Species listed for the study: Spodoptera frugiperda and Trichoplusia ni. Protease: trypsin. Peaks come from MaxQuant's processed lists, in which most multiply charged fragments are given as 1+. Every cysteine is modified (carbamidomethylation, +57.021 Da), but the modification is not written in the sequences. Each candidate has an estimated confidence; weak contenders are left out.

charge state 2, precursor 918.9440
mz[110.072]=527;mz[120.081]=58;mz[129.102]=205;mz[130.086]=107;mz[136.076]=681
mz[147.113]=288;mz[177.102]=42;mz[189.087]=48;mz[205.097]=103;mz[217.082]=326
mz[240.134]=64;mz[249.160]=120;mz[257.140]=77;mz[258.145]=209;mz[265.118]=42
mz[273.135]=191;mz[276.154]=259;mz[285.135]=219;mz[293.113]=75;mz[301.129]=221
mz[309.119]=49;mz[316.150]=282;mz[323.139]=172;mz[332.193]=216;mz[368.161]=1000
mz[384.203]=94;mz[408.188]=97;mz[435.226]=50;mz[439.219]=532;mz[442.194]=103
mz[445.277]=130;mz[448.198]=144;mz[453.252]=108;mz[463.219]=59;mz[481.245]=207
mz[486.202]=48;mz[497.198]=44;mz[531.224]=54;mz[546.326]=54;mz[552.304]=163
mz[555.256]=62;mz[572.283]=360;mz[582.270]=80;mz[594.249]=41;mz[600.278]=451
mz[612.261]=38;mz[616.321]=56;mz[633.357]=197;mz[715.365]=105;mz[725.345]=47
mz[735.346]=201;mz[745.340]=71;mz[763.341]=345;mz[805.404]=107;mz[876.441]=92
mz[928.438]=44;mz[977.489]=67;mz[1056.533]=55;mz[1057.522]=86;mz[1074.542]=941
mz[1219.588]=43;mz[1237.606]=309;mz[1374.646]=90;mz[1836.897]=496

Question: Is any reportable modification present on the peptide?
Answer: No modification to report.

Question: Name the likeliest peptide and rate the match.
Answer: SEVFHYPTAGDSTLGQK
Match probability: 99%

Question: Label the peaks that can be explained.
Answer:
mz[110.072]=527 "H immonium";mz[120.081]=58 "F immonium";mz[129.102]=205 "y1-H2O";mz[130.086]=107 "y1-NH3";mz[136.076]=681 "Y immonium"
mz[147.113]=288 "y1";mz[177.102]=42 "?";mz[189.087]=48 "a2";mz[205.097]=103 "?";mz[217.082]=326 "b2"
mz[240.134]=64 "?";mz[249.160]=120 "?";mz[257.140]=77 "internal FH-CO";mz[258.145]=209 "y2-NH3";mz[265.118]=42 "?"
mz[273.135]=191 "internal HY-CO";mz[276.154]=259 "?";mz[285.135]=219 "internal FH";mz[293.113]=75 "?";mz[301.129]=221 "internal HY"
mz[309.119]=49 "?";mz[316.150]=282 "b3";mz[323.139]=172 "?";mz[332.193]=216 "y3";mz[368.161]=1000 "?"
mz[384.203]=94 "internal VFH";mz[408.188]=97 "?";mz[435.226]=50 "a4";mz[439.219]=532 "?";mz[442.194]=103 "internal PTAGD"
mz[445.277]=130 "y4";mz[448.198]=144 "internal FHY";mz[453.252]=108 "?";mz[463.219]=59 "b4";mz[481.245]=207 "?"
mz[486.202]=48 "?";mz[497.198]=44 "?";mz[531.224]=54 "?";mz[546.326]=54 "y5";mz[552.304]=163 "?"
mz[555.256]=62 "?";mz[572.283]=360 "a5";mz[582.270]=80 "b5-H2O";mz[594.249]=41 "?";mz[600.278]=451 "b5"
mz[612.261]=38 "?";mz[616.321]=56 "?";mz[633.357]=197 "y6";mz[715.365]=105 "?";mz[725.345]=47 "?"
mz[735.346]=201 "a6";mz[745.340]=71 "?";mz[763.341]=345 "b6";mz[805.404]=107 "y8";mz[876.441]=92 "y9"
mz[928.438]=44 "?";mz[977.489]=67 "y10";mz[1056.533]=55 "y11-H2O";mz[1057.522]=86 "y11-NH3";mz[1074.542]=941 "y11"
mz[1219.588]=43 "y12-H2O";mz[1237.606]=309 "y12";mz[1374.646]=90 "?";mz[1836.897]=496 "?"